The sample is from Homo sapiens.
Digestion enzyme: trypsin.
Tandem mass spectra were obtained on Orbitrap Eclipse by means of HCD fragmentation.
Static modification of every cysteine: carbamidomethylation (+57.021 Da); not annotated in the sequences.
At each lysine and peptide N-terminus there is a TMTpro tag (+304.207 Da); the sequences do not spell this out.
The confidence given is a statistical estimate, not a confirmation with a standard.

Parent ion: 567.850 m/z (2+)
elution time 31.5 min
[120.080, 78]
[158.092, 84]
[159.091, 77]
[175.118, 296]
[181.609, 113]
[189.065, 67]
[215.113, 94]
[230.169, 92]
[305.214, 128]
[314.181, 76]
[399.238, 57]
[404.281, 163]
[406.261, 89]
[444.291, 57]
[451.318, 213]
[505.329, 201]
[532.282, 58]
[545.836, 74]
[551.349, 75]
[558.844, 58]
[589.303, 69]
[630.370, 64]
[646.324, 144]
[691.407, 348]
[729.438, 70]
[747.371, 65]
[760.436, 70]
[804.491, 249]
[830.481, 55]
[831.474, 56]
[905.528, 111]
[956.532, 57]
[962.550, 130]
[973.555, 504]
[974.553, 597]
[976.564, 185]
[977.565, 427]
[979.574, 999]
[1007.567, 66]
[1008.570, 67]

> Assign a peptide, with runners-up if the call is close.
TVWLVGR
Assignment confidence: secure

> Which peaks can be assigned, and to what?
{"158.092": "y1-17", "159.091": "imm(W)", "175.118": "y1", "215.113": "y2-17", "305.214": "tag ion", "314.181": "y3-17", "399.238": "internal VWL", "406.261": "b1", "444.291": "y4", "505.329": "b2", "558.844": "precursor-18^2", "630.370": "y5", "691.407": "b3", "729.438": "y6", "804.491": "b4"}

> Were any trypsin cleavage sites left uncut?
No site was missed.

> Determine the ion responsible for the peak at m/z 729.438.
Assignment for m/z 729.438: y6, i.e. the last 6 residues (VWLVGR), charge 1+.

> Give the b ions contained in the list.
b1, b2, b3 and b4.